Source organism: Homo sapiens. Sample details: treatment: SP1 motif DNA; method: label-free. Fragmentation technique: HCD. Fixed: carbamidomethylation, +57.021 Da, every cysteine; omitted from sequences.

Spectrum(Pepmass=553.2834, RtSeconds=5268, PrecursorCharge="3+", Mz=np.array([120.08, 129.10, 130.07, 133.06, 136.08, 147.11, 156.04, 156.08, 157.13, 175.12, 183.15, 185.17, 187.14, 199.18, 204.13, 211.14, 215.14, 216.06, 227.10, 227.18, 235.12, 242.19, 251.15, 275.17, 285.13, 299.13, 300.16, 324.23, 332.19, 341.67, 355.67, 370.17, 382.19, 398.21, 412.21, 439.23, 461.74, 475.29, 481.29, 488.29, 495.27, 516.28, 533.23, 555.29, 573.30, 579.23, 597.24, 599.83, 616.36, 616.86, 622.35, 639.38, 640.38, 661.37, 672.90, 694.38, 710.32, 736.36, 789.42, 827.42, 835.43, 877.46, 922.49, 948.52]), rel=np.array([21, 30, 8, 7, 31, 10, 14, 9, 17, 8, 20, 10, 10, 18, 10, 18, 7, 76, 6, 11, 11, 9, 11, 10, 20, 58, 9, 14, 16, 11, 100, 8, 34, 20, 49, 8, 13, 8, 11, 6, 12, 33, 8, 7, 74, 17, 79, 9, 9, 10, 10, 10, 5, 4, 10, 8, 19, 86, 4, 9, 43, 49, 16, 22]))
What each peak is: y1 147.11, y2 204.13, y3 275.17, y4 332.19, y6 516.28, y7 573.30, y8 736.36, y9 835.43, y10 948.52, y12^2 599.83, b2 216.06, b5 597.24, b5^2 299.13, b6 710.32, b6^2 355.67, b7^2 412.21, b8^2 461.74, y1-H2O 129.10, y7-H2O 555.29, b5-H2O 579.23, int. LL-CO 199.18, int. LL 227.18, int. PH 235.12, int. HL 251.15, int. PSGAG 370.17, int. FPH 382.19, int. FPHL 495.27, immonium F 120.08, immonium Y 136.08
Candidate sequences:
- (+43.01)-GDFPHLLVYGPSGAGK: 99%
Mods: carbamylation on the N-terminus; Share of listed intensity explained: 69%; Bonds covered: 12 of 15; Measured neutral mass: 1656.828 Da; Stretches of unproven order: G1-D2, F3-P4, P11-S12